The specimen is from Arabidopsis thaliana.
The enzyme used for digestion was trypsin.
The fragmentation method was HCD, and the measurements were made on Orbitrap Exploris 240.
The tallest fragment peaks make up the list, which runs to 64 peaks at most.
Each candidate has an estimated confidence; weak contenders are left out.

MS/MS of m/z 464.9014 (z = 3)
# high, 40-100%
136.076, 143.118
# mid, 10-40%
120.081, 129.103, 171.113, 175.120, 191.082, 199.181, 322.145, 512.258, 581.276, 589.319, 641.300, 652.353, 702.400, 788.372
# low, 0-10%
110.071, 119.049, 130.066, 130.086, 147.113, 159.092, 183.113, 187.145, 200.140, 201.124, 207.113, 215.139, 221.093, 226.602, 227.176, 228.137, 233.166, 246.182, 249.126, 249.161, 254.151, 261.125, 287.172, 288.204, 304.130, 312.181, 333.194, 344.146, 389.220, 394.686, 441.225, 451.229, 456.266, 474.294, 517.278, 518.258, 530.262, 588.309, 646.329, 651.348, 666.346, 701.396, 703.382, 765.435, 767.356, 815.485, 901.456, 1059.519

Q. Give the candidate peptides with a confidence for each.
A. AVYGTLFEAEHR
Conf.: secure

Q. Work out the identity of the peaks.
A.
  110.071 immonium H
  120.081 immonium F
  136.076 immonium Y
  143.118 a_2
  171.113 b_2
  175.120 y_1
  187.145 internal TL-CO
  215.139 internal TL
  221.093 internal YG
  312.181 y_2
  394.686 y_6++
  441.225 y_3
  451.229 y_7++
  512.258 y_4
  530.262 y_9++
  641.300 y_5
  788.372 y_6
  901.456 y_7
  1059.519 y_9

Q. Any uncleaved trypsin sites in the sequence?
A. None.

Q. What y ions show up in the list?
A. y1, y2, y3, y4, y5, y6, y7 and y9.

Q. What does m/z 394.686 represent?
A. Ion: y_6++. m/z: 394.686. Corresponds to the last 6 residues (FEAEHR), charge 2+.